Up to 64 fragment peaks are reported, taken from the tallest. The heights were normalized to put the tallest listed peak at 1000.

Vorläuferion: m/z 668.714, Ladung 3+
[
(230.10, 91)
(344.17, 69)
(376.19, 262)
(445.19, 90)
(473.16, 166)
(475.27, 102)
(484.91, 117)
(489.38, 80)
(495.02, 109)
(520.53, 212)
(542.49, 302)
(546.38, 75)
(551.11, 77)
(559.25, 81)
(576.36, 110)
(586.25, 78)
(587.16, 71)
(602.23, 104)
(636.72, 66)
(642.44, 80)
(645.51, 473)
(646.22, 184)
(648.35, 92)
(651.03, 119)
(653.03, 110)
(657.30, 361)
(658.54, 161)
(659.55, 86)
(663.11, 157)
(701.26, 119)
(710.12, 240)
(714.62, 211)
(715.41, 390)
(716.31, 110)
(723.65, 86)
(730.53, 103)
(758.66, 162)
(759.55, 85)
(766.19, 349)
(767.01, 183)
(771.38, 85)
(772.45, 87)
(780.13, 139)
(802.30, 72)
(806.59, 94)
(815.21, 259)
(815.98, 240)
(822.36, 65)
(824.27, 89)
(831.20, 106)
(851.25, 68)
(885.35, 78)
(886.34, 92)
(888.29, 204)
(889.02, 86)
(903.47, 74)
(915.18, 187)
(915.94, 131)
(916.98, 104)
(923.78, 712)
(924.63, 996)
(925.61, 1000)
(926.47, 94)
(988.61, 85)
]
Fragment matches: {"y1": 376.19, "b3": 489.38, "y7²⁺": 495.02, "y8-H2O²⁺": 542.49, "y3 or b4": 576.36, "y9²⁺": 602.23, "y12²⁺": 758.66, "b6": 802.30, "b14²⁺": 815.21, "b7-H2O": 885.35, "b7": 903.47, "y7": 988.61}
Shortlist:
#1 [TMT6plex]-TSASPETLLGEIEAK[TMT6plex] 90%
Modifications: a TMT 6/10/11-plex tag on the N-terminus and a TMT 6/10/11-plex tag on K15
Chemical formula: C82[13C]8H152N18[15N]2O30
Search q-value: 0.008

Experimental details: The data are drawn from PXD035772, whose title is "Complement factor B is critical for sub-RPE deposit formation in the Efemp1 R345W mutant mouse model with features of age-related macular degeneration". The sample derives from Mus musculus. Digestion: trypsin. Spectra from Orbitrap Fusion Lumos, fragmentation method CID. The fragment scans are low resolution (about ±0.5 m/z).